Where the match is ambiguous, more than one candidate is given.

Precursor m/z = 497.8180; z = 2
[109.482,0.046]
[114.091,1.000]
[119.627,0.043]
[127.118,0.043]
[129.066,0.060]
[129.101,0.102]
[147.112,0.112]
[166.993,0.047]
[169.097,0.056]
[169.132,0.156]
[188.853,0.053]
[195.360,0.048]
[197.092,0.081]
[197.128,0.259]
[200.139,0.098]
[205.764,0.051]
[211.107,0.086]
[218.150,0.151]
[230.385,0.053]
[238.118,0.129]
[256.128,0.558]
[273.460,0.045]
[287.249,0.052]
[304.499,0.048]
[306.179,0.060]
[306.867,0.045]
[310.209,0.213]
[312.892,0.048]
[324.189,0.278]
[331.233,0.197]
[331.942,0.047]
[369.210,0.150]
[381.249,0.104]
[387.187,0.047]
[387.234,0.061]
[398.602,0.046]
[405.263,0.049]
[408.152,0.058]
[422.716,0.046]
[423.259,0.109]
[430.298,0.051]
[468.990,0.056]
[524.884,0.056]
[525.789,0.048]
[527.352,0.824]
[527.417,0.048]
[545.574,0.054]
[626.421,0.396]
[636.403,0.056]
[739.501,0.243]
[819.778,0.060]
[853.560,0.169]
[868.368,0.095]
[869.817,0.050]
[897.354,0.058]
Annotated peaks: 147.112 y1, 218.150 y2, 331.233 y3, 430.298 y4, 527.352 y5, 626.421 y6, 739.501 y7, 256.128 b2, 369.210 b3, 129.101 y1-H2O, 200.139 y2-H2O, 238.118 b2-H2O, 114.091 a1, 169.132 internal VP-CO, 197.128 internal VP, 310.209 internal IVP, 381.249 internal PVIA
Candidates:
#1 (+42.01)-VNIVPVIAK - confident, 99%
Formula: C47H83N11O12; Calculated mass: 993.6223 Da; Mass error: -0.8 ppm; Explained intensity: 66%; Backbone bonds with an ion: 7 of 8

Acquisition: The biological source of the sample is Homo sapiens. Cleaved with trypsin. The fragments were produced by HCD.